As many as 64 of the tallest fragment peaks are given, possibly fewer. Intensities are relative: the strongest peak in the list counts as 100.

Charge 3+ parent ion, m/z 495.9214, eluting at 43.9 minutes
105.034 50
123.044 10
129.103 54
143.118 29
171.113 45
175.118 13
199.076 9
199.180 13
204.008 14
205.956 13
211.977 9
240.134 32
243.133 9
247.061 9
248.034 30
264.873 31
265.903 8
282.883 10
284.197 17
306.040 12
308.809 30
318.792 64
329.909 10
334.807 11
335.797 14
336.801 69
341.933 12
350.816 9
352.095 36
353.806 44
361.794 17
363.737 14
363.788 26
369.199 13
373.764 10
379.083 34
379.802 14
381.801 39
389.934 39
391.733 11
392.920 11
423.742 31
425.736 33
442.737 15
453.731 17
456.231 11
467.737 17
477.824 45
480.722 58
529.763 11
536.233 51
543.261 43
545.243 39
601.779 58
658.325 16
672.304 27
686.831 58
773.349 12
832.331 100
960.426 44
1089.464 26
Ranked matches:
  LGLIEKC[+57.0215]ESSGHR: 0.99
Precursor mass error: +1.2 ppm
Intensity explained: 39%
Bond coverage: 11 of 12
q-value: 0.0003
Precursor neutral mass: 1484.742 Da
Residues whose order the peaks leave open: G11-H12
Assigned peaks:
143.118	a2
171.113	b2
175.118	y1
284.197	b3
369.199	y3
456.231	y4
480.722	y8++
536.233	y9-H2O++
543.261	y5
545.243	y9++
601.779	y10++
658.325	y11++
672.304	y6
686.831	y12++
832.331	y7
960.426	y8
1089.464	y9

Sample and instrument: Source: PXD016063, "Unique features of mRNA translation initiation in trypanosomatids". The study's record names Leishmania tarentolae and Trypanosoma cruzi strain CL Brener. Proteins were proteolysed with trypsin. Instrument used: Q Exactive.